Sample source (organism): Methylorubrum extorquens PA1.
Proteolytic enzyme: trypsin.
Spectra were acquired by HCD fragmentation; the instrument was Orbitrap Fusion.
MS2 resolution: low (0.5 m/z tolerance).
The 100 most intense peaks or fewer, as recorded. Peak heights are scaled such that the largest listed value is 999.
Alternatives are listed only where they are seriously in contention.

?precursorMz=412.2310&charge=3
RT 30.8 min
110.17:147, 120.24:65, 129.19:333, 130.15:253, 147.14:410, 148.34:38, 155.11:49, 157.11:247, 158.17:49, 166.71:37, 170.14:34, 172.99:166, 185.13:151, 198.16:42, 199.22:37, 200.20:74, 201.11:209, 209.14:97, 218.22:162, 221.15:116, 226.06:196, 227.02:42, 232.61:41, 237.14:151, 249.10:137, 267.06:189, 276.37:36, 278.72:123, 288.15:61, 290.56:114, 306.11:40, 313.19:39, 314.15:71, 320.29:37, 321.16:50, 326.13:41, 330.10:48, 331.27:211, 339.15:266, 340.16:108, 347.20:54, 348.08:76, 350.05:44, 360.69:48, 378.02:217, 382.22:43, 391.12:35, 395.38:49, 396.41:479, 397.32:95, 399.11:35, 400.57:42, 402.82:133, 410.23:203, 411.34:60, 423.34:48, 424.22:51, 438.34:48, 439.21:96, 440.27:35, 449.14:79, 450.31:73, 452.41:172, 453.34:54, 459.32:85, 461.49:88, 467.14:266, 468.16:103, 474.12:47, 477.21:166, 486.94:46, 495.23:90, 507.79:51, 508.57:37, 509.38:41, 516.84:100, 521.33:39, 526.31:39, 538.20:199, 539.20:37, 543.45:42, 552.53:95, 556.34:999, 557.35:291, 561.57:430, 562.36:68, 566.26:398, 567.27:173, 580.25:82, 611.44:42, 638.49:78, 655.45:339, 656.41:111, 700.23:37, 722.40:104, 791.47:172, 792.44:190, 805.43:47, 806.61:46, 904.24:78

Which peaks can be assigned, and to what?
147.14	y1 +K
218.22	y2 +A
331.27	y3 +L
459.32	y4 +Q
556.34	y5 +P
278.72	y5^2
655.45	y6 +V
792.44	y7 +H
461.49	y8^2 +E
561.57	y10^2 +AE
185.13	b2 +IA
314.15	b3 +E
580.25	b5 +EH
290.56	b5^2
509.38	b9^2
129.19	y1-H2O
200.20	y2-H2O
201.11	y2-NH3
157.11	a2
110.17	imm. H
557.35	y5 13C
656.41	y6 13C

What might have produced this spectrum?
IAEEHVPQLAK (99%)

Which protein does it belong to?
MaoC family dehydratase (KEC54_21300, A0AAX3WCD1), residues 155 to 165 (other genes whose proteins hold it: 2).

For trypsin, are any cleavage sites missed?
No missed cleavages.

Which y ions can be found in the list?
y1, y2, y3, y4, y5, y6, y7, y8 and y10.